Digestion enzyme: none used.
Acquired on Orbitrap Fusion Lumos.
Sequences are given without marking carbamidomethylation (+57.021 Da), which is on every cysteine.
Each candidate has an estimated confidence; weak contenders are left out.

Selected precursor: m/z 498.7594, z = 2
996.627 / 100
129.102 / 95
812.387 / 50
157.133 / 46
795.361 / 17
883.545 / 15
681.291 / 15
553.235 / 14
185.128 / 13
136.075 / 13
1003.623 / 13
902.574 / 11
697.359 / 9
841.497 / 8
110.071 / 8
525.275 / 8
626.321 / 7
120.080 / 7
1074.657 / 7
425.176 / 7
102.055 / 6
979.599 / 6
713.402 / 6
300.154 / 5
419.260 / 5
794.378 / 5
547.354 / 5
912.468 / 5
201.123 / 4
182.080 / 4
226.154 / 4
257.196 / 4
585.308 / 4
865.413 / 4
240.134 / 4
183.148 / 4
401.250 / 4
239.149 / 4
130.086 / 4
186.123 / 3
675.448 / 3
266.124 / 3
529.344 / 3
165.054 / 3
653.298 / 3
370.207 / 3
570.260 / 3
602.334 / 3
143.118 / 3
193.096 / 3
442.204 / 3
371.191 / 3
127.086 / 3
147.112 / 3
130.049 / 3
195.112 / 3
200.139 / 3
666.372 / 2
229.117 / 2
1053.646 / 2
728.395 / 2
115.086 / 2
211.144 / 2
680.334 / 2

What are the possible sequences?
1. ALDATHQQL (0.99)

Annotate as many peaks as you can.
525.28 -> y4, 626.32 -> y5, 697.36 -> y6, 812.39 -> y7, 185.13 -> b2, 300.15 -> b3, 371.19 -> b4, 865.41 -> b8, 370.21 -> y3-H2O, 680.33 -> y6-NH3, 794.38 -> y7-H2O, 795.36 -> y7-NH3, 157.13 -> a2, 425.18 -> int. DATH, 110.07 -> immonium H